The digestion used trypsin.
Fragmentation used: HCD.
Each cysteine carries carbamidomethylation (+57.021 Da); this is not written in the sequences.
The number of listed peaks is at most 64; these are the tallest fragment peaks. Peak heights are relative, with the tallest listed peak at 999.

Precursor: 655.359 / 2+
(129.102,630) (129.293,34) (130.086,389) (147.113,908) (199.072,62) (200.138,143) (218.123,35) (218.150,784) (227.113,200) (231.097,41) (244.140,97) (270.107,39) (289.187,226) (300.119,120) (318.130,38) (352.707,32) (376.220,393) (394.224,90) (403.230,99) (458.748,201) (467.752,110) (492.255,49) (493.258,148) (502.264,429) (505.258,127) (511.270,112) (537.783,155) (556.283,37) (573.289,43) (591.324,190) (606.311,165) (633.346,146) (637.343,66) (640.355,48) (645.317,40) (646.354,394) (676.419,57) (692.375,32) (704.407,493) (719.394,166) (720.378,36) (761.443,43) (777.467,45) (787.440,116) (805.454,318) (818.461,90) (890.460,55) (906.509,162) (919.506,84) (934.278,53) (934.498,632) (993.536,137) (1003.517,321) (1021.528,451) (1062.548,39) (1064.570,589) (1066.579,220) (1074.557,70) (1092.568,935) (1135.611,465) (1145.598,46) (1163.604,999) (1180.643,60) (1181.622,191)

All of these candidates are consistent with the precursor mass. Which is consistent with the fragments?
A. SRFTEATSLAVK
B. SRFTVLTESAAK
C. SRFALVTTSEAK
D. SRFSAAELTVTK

B: SRFTVLTESAAK. How many b and y ions match? 7 for A, 23 for B, 7 for C and 7 for D.

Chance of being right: 99%
Labelled peaks:
y1 +K: 147.113
y2 +A: 218.150
y3 +A: 289.187
y4 +S: 376.220
y5 +E: 505.258
y6 +T: 606.311
y7 +L: 719.394
y8 +V: 818.461
y9 +T: 919.506
y10 +F: 1066.579
b2 +SR: 244.140
b4 +FT: 492.255
b5 +V: 591.324
b6 +L: 704.407
b6++: 352.707
b7 +T: 805.454
b7++: 403.230
b8 +E: 934.498
b8++: 467.752
b9 +S: 1021.528
b9++: 511.270
b10 +A: 1092.568
b11 +A: 1163.604
y1-H2O: 129.102
y1-NH3: 130.086
y2-H2O: 200.138
b2-NH3: 227.113
b7-H2O: 787.440
b7-H2O++: 394.224
b8-H2O++: 458.748
b9-H2O: 1003.517
b9-H2O++: 502.264
b10-H2O: 1074.557
b10-H2O++: 537.783
b11-H2O: 1145.598
a8: 906.509
a9: 993.536
a10: 1064.570
a11: 1135.611
parent-H2O++: 646.354
internal TE: 231.097
internal TES-H2O: 300.119
internal TES: 318.130